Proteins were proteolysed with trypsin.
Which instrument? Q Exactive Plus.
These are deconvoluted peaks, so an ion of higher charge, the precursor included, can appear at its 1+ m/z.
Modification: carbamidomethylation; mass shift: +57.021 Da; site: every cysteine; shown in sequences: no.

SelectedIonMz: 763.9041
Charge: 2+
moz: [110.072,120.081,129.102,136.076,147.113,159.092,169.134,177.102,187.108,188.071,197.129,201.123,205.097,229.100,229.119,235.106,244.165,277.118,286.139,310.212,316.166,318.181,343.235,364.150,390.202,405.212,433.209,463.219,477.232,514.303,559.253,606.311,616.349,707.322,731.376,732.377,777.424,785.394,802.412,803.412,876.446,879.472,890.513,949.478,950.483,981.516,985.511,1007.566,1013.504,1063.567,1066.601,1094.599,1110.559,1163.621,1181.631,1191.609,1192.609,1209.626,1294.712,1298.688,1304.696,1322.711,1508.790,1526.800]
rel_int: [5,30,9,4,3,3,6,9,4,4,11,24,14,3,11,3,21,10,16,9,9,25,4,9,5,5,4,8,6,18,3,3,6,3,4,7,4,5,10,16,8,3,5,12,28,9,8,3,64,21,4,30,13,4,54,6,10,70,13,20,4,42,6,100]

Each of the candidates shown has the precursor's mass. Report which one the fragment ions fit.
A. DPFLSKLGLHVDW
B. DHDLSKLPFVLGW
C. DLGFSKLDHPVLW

Final answer: C, DLGFSKLDHPVLW. Compare the matched b and y ions: 2 for A, 3 for B and 15 for C.

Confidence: near certain, 99%
Assigned peaks:
110.07  imm. H
120.08  imm. F
159.09  imm. W
169.13  int PV-CO
197.13  int PV
201.12  a2
205.10  y1
229.12  b2
235.11  int FS
286.14  b3
310.21  int PVL
318.18  y2
405.21  a4
433.21  b4
514.30  y4
876.45  b8
879.47  y7
985.51  a9
1007.57  y8
1013.50  b9
1094.60  y9
1110.56  b10
1181.63  a11
1191.61  b11-H2O
1192.61  b11-NH3
1209.63  b11
1294.71  a12
1298.69  y11
1304.70  b12-H2O
1322.71  b12
1526.80  p